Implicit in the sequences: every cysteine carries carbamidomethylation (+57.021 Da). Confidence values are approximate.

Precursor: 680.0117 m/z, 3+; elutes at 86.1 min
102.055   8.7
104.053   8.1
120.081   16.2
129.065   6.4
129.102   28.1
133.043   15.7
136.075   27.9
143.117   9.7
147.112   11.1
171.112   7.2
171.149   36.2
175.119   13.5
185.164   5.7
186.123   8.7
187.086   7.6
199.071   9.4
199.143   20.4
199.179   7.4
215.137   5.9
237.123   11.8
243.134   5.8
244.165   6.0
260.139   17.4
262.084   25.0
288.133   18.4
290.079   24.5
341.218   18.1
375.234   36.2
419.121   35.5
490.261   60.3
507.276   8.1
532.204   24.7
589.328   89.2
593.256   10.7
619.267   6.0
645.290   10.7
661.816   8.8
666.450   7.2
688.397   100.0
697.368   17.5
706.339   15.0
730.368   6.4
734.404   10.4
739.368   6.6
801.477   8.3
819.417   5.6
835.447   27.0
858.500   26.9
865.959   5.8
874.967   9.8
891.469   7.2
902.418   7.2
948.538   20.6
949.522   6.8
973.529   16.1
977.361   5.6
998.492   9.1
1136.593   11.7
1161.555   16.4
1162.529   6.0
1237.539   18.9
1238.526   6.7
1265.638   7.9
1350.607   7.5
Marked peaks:
- 102.055: imm. E
- 133.043: a1
- 136.075: imm. Y
- 143.117: int GI-28
- 171.112: int GI
- 171.149: int VV-28
- 175.119: y1
- 199.143: int VV
- 215.137: int EL-28
- 237.123: y4-17^2
- 243.134: int EL
- 262.084: a2
- 290.079: b2
- 375.234: y3
- 419.121: b3
- 490.261: y4
- 532.204: b4
- 589.328: y5
- 619.267: b10^2
- 645.290: b5
- 688.397: y6
- 697.368: y12^2
- 801.477: y7
- 858.500: y8
- 865.959: y15-18^2
- 874.967: y15^2
- 902.418: b7
- 973.529: y9
- 1136.593: y10
- 1237.539: b10
- 1265.638: y11
- 1350.607: b11
Matches:
* CEELIKEYDGIVVDLSR, confident
Modified residues: only the fixed ones
Formula: C88H144N22O31S
Theoretical neutral mass: 2037.0089 Da
Error: +2.2 ppm
Explained intensity: 67%
Cleavages seen: 14 of 16
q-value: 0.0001
Precursor neutral mass: 2037.013 Da

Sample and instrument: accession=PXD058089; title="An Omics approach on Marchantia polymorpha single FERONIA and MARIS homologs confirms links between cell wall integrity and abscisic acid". Sample origin: Marchantia polymorpha. Sample details: run type: fraction series; material: thallus with rhizoids; pooled conditions: Tak-1, Tak-2, Mpfer-1, Mpmri-1; extract: strong cation exchange fractionation; fraction: SCX fraction 7. Proteins were cut into peptides with trypsin. Tandem mass spectra were obtained on Q Exactive Plus by means of HCD fragmentation.